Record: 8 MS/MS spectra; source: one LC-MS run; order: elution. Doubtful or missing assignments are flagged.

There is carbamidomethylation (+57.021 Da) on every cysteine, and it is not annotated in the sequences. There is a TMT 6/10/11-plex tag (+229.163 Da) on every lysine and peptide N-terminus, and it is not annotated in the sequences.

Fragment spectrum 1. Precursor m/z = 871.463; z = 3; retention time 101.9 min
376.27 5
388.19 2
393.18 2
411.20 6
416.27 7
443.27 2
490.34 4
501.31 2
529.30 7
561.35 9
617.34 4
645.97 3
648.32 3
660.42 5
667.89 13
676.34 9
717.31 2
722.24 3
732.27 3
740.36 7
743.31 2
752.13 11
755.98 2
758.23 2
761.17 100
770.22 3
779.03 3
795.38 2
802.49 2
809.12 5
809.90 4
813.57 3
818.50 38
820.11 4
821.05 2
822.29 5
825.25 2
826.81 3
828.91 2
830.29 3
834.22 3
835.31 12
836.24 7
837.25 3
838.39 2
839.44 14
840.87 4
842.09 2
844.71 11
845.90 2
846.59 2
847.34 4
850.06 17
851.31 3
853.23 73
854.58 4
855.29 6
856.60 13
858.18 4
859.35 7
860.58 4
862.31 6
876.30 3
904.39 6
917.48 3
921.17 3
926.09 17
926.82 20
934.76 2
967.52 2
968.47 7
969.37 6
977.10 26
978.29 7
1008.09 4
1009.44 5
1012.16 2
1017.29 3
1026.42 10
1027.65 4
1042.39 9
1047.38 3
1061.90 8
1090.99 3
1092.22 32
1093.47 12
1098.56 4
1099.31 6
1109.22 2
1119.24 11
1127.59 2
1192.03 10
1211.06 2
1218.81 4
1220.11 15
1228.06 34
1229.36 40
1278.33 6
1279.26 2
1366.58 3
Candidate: GELFWDN(+0.98)GETKDTVANK, very likely
Chemical formula: C108[13C]12H185N24[15N]3O37 | Protein match: Maltase-glucoamylase (MGAM, O43451) | Stretches of unproven order: G1-L3, G8-E9, T10-K11, T13-V14, A15-N16
Annotated peaks: y3 at 561.35, y5 at 761.17, y6 at 876.30, y8^2+ at 667.89, y11^2+ at 818.50, y14^2+ at 1042.39, b4 at 676.34, b5 at 862.31, b7 at 1092.22, b9 at 1278.33, b12^2+ at 926.82, b14^2+ at 1026.42, b16^2+ at 1119.24, y10-NH3^2+ or y10-H2O^2+ at 752.13, b6 or b13^2+ at 977.10, b9 isotope at 1279.26

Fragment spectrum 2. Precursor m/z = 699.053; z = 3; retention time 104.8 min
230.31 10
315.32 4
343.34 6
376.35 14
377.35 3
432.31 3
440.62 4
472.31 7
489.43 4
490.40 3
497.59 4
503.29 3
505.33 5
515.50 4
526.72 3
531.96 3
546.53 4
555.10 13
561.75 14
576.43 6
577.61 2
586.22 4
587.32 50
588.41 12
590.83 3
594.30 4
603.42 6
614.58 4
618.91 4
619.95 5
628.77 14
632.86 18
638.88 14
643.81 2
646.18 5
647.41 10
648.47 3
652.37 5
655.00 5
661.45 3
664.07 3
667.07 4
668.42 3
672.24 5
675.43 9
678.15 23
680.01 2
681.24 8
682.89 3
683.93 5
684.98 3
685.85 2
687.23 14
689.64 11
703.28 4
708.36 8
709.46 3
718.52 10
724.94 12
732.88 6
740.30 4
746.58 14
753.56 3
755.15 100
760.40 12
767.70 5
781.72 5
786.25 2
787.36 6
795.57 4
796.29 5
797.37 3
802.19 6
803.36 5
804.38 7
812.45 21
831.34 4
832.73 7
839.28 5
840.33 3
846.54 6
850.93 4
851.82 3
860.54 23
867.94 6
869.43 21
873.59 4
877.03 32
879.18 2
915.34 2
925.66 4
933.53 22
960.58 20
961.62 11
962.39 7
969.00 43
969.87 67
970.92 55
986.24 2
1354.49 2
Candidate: none found

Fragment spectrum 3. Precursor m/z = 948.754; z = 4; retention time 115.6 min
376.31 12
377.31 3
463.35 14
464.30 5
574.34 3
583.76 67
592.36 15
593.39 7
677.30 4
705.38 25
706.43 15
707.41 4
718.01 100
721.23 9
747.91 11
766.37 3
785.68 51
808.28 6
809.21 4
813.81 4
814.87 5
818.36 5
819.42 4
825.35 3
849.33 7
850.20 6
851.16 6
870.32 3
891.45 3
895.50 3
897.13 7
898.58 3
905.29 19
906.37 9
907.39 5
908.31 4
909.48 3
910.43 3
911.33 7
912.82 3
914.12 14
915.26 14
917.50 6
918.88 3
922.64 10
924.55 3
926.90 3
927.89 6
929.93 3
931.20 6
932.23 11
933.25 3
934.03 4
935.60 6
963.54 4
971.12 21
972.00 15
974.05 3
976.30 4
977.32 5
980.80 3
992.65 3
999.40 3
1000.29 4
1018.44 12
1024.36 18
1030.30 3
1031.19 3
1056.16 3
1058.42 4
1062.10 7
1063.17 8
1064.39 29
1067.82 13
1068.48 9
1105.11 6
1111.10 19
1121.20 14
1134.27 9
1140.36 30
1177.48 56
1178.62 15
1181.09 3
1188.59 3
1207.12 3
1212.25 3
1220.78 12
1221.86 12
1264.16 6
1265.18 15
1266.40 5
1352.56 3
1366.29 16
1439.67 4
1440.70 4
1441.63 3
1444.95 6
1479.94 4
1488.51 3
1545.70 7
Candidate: TGQEYKPGN(+0.98)PPAEIGQNISSNSSASILESK, likely; else TGQ(+0.98)EYKPGNPPAEIGQNISSNSSASILESK, long shot
Annotated peaks, assuming the first: y1 at 376.31, y2 at 463.35, y3 at 592.36, y4 at 705.38, b5 at 808.28, b6^2+ at 583.76, b9^2+ at 718.01, b16^2+ at 1064.39, b17^2+ at 1121.20, b18^2+ at 1177.48, y1 isotope at 377.31, y2 isotope at 464.30, y3 isotope at 593.39, b5 isotope at 809.21

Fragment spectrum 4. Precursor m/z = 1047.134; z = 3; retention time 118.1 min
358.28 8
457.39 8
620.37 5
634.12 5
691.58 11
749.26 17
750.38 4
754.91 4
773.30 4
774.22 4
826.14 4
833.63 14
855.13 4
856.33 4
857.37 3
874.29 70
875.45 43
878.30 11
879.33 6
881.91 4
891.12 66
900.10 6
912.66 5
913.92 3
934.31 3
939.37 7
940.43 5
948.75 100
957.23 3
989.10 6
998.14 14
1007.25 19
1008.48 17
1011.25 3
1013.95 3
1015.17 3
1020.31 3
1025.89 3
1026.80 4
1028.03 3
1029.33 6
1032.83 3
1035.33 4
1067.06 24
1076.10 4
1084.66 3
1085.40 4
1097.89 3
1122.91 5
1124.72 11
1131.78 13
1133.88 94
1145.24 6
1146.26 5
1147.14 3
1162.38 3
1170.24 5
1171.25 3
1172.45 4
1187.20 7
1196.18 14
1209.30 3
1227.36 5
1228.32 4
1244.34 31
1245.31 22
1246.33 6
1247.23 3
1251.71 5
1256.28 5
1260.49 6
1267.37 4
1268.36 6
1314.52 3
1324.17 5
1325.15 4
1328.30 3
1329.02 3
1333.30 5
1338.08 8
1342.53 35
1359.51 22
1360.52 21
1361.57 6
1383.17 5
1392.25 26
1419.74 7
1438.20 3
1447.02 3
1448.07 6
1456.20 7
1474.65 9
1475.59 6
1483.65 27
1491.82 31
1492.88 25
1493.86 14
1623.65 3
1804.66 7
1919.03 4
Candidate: QVYEEEYGSSLEDDVVGDTSGYYQR, carrying a sodium ion in place of a proton (+21.982 Da) at an undetermined site, very likely
Protein match: Annexin A5 (ANXA5, P08758)
Annotated peaks: y6 at 773.30, y7 at 874.29, y11 at 1244.34, y12 at 1359.51, y20^2+ at 1131.78, y21^2+ at 1196.18, y22^2+ at 1260.49, y23^2+ at 1342.53, b3 at 620.37, b4 at 749.26, b5 at 878.30, b6 at 1007.25, b9 at 1314.52, b13^2+ at 891.12, b14^2+ at 948.75, b15^2+ at 998.14, b18^2+ at 1133.88, y7-H2O at 856.33, y9-NH3 at 1029.33, y19^2+ or b17-H2O^2+ at 1067.06, b18-H2O^2+ or b18-NH3^2+ at 1124.72, b4 isotope at 750.38, y7 isotope at 875.45, b5 isotope at 879.33, y11 isotope at 1245.31, y12 isotope at 1360.52

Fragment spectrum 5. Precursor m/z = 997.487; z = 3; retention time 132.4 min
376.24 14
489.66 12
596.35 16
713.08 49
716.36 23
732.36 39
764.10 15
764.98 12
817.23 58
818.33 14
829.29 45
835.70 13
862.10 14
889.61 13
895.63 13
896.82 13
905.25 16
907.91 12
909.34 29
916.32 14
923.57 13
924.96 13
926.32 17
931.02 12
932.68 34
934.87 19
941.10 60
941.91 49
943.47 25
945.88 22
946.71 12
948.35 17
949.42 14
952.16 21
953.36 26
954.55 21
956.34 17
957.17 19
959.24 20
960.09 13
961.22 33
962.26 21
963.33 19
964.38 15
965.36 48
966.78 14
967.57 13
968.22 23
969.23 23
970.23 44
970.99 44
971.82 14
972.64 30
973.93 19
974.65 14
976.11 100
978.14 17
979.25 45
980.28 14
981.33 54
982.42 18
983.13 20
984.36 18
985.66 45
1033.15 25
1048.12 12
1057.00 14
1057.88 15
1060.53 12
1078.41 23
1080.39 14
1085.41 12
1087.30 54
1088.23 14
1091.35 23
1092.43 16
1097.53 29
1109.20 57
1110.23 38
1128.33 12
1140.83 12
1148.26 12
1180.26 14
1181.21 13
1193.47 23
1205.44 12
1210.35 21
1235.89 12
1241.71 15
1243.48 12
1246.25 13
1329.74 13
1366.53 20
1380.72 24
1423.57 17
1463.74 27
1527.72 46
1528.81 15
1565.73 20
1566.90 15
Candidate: N(+0.98)HNSLLSLPQEPYSFSEPAQQAM(+15.99)R, toss-up; else NHN(+0.98)SLLSLPQEPYSFSEPAQQAM(+15.99)R, long shot; else N(+0.98)HNSLLSLPQEPYSFSEP(+15.99)AQQAMR, long shot
Protein match: Lysosomal alpha-glucosidase (GAA, P10253)
Annotated peaks, assuming the first: y7 at 817.23, y10 at 1180.26, y13 at 1527.72, y14^2+ at 829.29, y16^2+ at 941.10, b3 at 596.35, b6 at 909.34, b11 at 1463.74, b11^2+ at 732.36, b15^2+ at 979.25, b17^2+ at 1087.30, y7 isotope at 818.33, y13 isotope at 1528.81

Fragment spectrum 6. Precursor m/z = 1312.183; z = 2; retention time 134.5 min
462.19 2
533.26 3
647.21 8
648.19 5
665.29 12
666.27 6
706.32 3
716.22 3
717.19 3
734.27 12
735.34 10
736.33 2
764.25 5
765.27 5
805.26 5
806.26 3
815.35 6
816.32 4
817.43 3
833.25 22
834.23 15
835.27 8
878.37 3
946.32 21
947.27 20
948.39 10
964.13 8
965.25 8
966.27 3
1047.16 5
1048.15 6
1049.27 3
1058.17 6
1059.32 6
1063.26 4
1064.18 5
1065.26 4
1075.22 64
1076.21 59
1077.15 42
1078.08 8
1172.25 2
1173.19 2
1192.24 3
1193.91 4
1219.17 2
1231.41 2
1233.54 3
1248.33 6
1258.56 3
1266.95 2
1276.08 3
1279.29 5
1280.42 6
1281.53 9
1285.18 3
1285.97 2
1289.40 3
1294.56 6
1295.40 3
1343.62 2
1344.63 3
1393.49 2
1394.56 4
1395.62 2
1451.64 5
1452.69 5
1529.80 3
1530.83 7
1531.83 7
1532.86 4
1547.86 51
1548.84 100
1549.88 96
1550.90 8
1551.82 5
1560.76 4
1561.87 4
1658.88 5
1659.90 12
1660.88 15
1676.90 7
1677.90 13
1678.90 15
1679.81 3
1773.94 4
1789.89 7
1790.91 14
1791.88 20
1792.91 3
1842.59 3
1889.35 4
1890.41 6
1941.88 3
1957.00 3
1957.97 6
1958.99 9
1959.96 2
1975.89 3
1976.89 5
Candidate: MTANSVLEPGN(+0.98)SEVSLVCEK, toss-up; else MTANSVLEPGNSEVSLVCEK at M+1, long shot; else MTAN(+0.98)SVLEPGNSEVSLVCEK, long shot
Protein match: RNA-binding protein RO60 (RO60, P10155)
Annotated peaks, assuming the first: y3 at 665.29, y4 at 764.25, y10 at 1394.56, y11 at 1451.64, y12 at 1548.84, y13 at 1677.90, y14 at 1790.91, y16 at 1976.89, b2 at 462.19, b3 at 533.26, b5 at 734.27, b6 at 833.25, b7 at 946.32, b8 at 1075.22, b11 at 1344.63, b13 at 1560.76, b14 at 1659.90, b17 at 1958.99, y12-H2O at 1530.83, y13-NH3 at 1660.88, y14-NH3 at 1773.94, b5-H2O at 716.22, b6-H2O at 815.35, b17-NH3 at 1941.88, a5 at 706.32, y3 isotope at 666.27, y10 isotope at 1395.62, y12 isotope at 1549.88, b13 isotope at 1561.87, y13 isotope at 1678.90

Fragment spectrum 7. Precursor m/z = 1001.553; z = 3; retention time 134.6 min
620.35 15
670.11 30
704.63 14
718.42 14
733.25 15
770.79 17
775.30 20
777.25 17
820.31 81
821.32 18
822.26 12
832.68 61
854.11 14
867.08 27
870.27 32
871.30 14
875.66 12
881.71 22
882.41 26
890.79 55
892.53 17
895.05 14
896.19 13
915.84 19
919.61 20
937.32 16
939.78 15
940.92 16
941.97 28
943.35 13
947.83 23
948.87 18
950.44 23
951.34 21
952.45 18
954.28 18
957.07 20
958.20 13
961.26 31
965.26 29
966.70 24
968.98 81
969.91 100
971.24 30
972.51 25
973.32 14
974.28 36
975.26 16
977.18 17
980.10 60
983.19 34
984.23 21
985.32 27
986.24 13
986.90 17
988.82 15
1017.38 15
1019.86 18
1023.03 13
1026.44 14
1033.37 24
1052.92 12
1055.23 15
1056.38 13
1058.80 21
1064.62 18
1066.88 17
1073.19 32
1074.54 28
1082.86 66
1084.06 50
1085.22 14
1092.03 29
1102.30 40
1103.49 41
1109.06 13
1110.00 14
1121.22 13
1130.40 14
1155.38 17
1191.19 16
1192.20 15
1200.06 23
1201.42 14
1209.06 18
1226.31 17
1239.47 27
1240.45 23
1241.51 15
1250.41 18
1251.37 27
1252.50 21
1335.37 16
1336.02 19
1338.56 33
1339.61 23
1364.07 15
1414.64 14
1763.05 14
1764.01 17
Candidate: AYSPELIVHPVLDSPNAVHEVEK at M+1, near certain
Chemical formula: C131[13C]8H219N31[15N]2O40 | Protein match: ATP-dependent (S)-NAD(P)H-hydrate dehydratase (NAXD, Q8IW45) | Stretches of unproven order: A1-S3, P4-E5, L6-V8, P10-D13, P15-V18, E20-K23
Annotated peaks: y4 at 733.25, y5 at 870.27, y9 at 1251.37, y10 at 1338.56, y15^2+ at 950.44, y20^2+ at 1226.31, b5 at 777.25, b8 at 1102.30, b9 at 1239.47, b9^2+ at 620.35, b13^2+ at 832.68, b7-H2O at 985.32, b11^2+ or y11-H2O^2+ at 718.42, y5 isotope at 871.30, b7-H2O isotope at 986.24, b9 isotope at 1240.45, y9 isotope at 1252.50, y10 isotope at 1339.61

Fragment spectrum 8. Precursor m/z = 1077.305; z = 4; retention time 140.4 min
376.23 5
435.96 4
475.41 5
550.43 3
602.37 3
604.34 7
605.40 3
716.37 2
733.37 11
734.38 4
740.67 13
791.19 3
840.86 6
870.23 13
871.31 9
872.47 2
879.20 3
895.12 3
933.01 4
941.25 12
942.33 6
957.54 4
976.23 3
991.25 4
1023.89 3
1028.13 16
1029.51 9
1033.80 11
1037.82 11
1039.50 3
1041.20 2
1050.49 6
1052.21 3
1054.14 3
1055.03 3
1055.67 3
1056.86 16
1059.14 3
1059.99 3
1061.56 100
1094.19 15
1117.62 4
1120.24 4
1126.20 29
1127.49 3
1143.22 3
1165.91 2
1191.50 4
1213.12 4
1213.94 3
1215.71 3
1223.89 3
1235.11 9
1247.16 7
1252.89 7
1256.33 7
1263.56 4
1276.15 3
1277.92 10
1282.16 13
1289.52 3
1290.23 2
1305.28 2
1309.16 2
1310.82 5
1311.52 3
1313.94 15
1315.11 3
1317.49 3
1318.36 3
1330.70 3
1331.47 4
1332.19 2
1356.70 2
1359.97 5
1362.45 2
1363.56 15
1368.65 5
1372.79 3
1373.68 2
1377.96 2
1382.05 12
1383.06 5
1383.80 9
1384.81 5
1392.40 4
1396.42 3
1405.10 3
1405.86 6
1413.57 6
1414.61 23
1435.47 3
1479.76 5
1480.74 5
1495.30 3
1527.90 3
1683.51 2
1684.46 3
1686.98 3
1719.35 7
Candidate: SWVNQM(+15.99)ESQTGEASKLPYDVTPEQALAHEEVK at M+1, very likely
Chemical formula: C180[13C]12H301N44[15N]3O62S | Protein match: Ras GTPase-activating-like protein IQGAP1 (IQGAP1, P46940) | Stretches of unproven order: S1-M6, E7-S8, Q9-L16, P17-D19, P22-L26
Annotated peaks: y1 at 376.23, y3 at 604.34, y4 at 733.37, y5 at 870.23, y6 at 941.25, y11 at 1479.76, y11^2+ at 740.67, y16^2+ at 1028.13, y24^3+ at 1033.80, b6 at 991.25, b16^2+ at 1126.20, b19^2+ at 1313.94, b20^2+ at 1363.56, b21^2+ at 1413.57, b30^3+ at 1277.92, b9-H2O at 1317.49, y3 isotope at 605.40, y4 isotope at 734.38, y6 isotope at 942.33, y11 isotope at 1480.74

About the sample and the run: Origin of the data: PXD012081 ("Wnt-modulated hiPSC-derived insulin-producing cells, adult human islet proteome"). The sample originates from Homo sapiens. The sample: run type: fraction series; material: hiPSC-derived pancreatic endocrine cells and adult pancreatic islets (mixed in TMT pool); extract: basic pH reversed-phase peptide fraction. Proteolysis was carried out with trypsin. Setup: Orbitrap Fusion, CID. MS2 resolution: low (0.5 m/z tolerance).